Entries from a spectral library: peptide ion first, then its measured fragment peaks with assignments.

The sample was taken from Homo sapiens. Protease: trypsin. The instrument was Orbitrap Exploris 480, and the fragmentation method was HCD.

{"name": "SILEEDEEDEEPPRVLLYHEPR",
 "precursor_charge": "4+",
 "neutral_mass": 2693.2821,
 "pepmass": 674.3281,
 "masses": [173.128, 688.893, 201.123, 640.280, 228.477, 223.108, 272.172, 818.426, 875.449, 638.291, 215.139, 939.969, 1062.006, 733.327, 243.134, 136.076, 1127.021, 1126.534, 817.448, 159.113, 245.077, 781.852, 120.081, 159.092, 1004.493, 753.413, 817.934, 356.108, 1179.599, 175.119, 547.238, 143.118, 396.692, 1132.466, 624.296, 241.082, 809.696, 703.787, 1062.985, 985.408],
 "heights": [999, 689, 399, 361, 343, 342, 304, 294, 288, 287, 266, 256, 223, 220, 218, 213, 212, 209, 193, 190, 188, 185, 176, 175, 173, 157, 153, 149, 147, 140, 135, 126, 120, 118, 117, 113, 107, 105, 104, 100],
 "assignment": ["a2", "y11^2", "b2", "", "", "", "y2", "", "y14^2", "", "internal LE-28", "y15^2", "y17^2", "", "internal LE", "Imm-Y", "", "y18^2", "", "", "internal ED", "", "", "", "y16^2", "y12^2", "y13^2", "", "", "y1", "", "", "", "", "y20^4", "", "", "", "", ""]}
P(correct): 99%

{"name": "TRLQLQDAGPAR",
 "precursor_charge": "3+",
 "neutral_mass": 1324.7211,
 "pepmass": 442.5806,
 "masses": [251.103, 136.076, 499.298, 586.291, 471.263, 400.231, 129.102, 228.456, 175.119, 612.384, 228.489, 414.166, 584.387, 343.209, 513.351, 221.085, 697.330, 120.081, 258.157, 172.109, 147.113, 169.097, 326.184, 239.095, 156.077, 644.397, 855.458, 370.710, 141.102, 472.273, 236.156, 240.136, 130.086, 388.263, 242.153, 714.358, 159.077, 569.263, 275.124, 223.156],
 "heights": [999, 694, 693, 575, 510, 414, 409, 364, 317, 249, 230, 224, 187, 180, 177, 176, 168, 165, 157, 145, 137, 125, 117, 116, 111, 111, 110, 110, 108, 107, 106, 100, 99, 98, 98, 89, 80, 79, 79, 76],
 "assignment": ["", "", "b4", "y6", "y5", "y4", "", "", "y1", "b5", "", "", "a5", "y3", "", "", "y7-17", "", "b2", "y3^2", "", "internal PA", "y3-17", "", "", "", "b7", "", "internal PA-28", "", "", "", "", "", "", "y7", "", "y6-17", "", ""]}
P(correct): 99%

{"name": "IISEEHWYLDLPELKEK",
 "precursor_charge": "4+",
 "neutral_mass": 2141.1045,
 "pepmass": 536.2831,
 "masses": [743.429, 199.180, 1060.436, 372.218, 129.102, 299.062, 136.076, 120.081, 832.325, 517.335, 227.102, 669.259, 1173.514, 646.376, 227.176, 415.036, 483.182, 945.406, 201.124, 147.113, 228.456, 281.050, 404.251, 159.092, 340.187, 971.544, 175.118, 242.186, 363.211, 459.209, 130.086, 229.118, 402.668, 130.066, 173.128, 597.326, 856.511, 143.119, 468.284, 199.107],
 "heights": [999, 900, 676, 647, 516, 493, 414, 405, 282, 276, 263, 241, 241, 231, 209, 204, 202, 196, 190, 173, 164, 159, 156, 154, 152, 151, 141, 134, 126, 125, 124, 124, 124, 123, 122, 122, 105, 98, 98, 96],
 "assignment": ["y6", "a2", "", "y6^2", "y1-18", "", "Imm-Y", "", "", "y4", "internal PE", "", "", "y5", "b2", "", "internal SEEH", "", "internal IS", "y1", "", "", "y3", "Imm-W", "internal LPE", "y8", "", "internal LK", "y6-18^2", "internal ISEE", "y1-17", "internal LD", "", "y2-17^2", "internal IS-28", "internal PELKE", "y7", "", "internal PELK", "internal PE-28"]}
P(correct): 99%